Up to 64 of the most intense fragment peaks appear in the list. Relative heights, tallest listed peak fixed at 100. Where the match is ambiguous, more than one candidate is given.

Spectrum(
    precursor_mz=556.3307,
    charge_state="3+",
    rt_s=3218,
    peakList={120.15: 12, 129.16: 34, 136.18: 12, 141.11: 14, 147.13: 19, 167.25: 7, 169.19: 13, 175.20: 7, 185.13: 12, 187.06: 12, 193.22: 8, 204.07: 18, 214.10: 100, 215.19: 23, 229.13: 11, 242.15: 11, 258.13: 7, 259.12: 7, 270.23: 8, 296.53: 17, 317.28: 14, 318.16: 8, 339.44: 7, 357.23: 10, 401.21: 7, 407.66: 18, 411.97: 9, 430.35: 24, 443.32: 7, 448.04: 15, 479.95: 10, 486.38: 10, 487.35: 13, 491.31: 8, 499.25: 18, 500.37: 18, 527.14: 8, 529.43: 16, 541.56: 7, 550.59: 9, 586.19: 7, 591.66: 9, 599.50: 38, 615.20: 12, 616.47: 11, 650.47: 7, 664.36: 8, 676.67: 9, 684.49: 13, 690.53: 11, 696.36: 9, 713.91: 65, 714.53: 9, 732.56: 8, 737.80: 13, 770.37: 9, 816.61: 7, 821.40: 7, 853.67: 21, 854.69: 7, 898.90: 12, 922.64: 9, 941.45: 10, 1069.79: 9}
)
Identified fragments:
147.13 y(1)
204.07 y(2)
317.28 y(3)
430.35 y(4)
529.43 y(5)
853.67 y(8)
1069.79 y(10)
599.50 y(11)^2
443.32 y(12)^3
713.91 y(13)^2
129.16 b(1)
242.15 b(2)
407.66 b(7)^2
732.56 b(13)^2
922.64 y(9)-H2O
214.10 a(2)
550.59 precursor-H2O^3
854.69 y(8) iso1
Peptide: (cam)-AIVEKESPNLVILGK
How sure: 80%

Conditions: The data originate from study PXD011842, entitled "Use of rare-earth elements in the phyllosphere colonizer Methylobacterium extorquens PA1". Sample species: Methylorubrum extorquens PA1. Recorded for this sample: strain: PA1; material: bacterial cells. Proteins were subjected to digestion with trypsin. Mass spectrometer: Orbitrap Fusion. Fragmentation method: HCD. Low-resolution MS/MS; allow 0.5 m/z on fragment masses.